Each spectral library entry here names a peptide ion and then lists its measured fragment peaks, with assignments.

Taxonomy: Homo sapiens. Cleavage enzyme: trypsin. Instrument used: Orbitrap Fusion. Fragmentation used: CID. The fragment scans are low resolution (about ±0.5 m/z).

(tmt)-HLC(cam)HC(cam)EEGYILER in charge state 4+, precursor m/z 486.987
765.34 (11) b10++
764.60 (8)
756.11 (1)
750.76 (4)
708.64 (100) b9++
699.53 (5) b9-H2O++
694.53 (8)
693.31 (2)
649.03 (1)
627.12 (36) b8++
598.47 (6) b7++
548.08 (2)
533.69 (2) b6++
531.45 (4) y4 13C
530.37 (18) y4
510.57 (5)
501.17 (4)
478.06 (1)
472.81 (9) b9+++
470.99 (2)
469.28 (1)
465.90 (1)
463.44 (29)
462.78 (1)
460.94 (3)
456.97 (7)
454.70 (1)
452.87 (1)
451.28 (2)
418.39 (16) y3 13C
417.36 (44) y3
399.43 (11) b7+++ or y3-H2O
390.05 (1)
356.36 (3) b6+++
347.34 (3) y5++
305.16 (1)
304.22 (8) y2
265.85 (8) y4++
209.34 (3) y3++
175.16 (1)
Match probability: 0.99

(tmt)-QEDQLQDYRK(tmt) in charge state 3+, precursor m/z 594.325
1087.23 (19)
1086.21 (24)
895.59 (24)
845.07 (4)
814.36 (8)
812.77 (63)
805.19 (4)
803.89 (7)
776.81 (18)
768.00 (4)
737.58 (11)
734.10 (4)
732.69 (4)
730.24 (6) b4
713.22 (9)
712.38 (9) y9++ or b4-H2O
703.98 (4)
697.89 (6)
696.58 (4)
662.36 (5)
648.34 (5)
647.65 (5)
603.28 (7) b3 13C
602.25 (16) b3
588.72 (11) p-H2O+++
585.64 (33)
583.98 (7)
582.19 (46)
581.13 (19)
580.33 (4)
579.68 (9)
578.03 (11)
576.82 (6)
576.18 (6)
574.92 (4)
573.42 (38)
571.80 (3)
570.18 (5)
568.24 (15)
562.40 (17)
560.04 (4)
559.11 (7)
548.76 (4)
542.32 (5)
541.31 (5)
530.36 (7)
526.67 (4)
518.04 (4)
515.35 (5) y2-NH3
487.24 (5) b2
482.60 (6)
464.56 (4)
451.90 (6)
446.88 (4)
403.48 (5)
376.33 (10) y1
358.47 (7)
349.31 (4)
348.44 (100) y3++
339.41 (5)
338.17 (6)
293.83 (15)
257.90 (4)
230.16 (11)
Match probability: 0.90